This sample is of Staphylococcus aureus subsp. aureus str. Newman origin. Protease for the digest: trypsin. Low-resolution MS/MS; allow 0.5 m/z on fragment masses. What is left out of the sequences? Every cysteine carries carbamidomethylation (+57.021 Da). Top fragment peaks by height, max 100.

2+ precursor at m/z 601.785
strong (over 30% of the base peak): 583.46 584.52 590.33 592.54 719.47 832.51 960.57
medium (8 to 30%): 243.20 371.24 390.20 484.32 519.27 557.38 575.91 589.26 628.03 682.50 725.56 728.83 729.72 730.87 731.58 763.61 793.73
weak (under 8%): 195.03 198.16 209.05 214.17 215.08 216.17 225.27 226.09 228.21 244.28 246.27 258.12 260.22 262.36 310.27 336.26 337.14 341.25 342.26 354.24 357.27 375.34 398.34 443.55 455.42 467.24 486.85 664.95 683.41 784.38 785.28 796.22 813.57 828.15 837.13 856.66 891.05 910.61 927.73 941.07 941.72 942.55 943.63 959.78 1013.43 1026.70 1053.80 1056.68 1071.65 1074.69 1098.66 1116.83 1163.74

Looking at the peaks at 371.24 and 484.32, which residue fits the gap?
The observed gap, 113.08, agrees with the residue mass of leucine or isoleucine (L/I), 113.08.

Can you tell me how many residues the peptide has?
Its length is 10 residues.

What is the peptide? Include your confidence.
{"NQQLEAENEK": "99%"}

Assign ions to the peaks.
226.09: b2-NH3 | 243.20: b2 | 258.12: y2-H2O | 354.24: b3-NH3 | 371.24: b3 | 390.20: y3 | 467.24: b4-NH3 | 484.32: b4 | 519.27: y4 | 590.33: y5 | 592.54: parent-H2O++ | 719.47: y6 | 813.57: b7 | 832.51: y7 | 942.55: y8-H2O | 960.57: y8

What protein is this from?
Cell shape-determining protein MreC (mreC, A0A0H3KD55), residues 85 to 94.

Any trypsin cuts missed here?
No.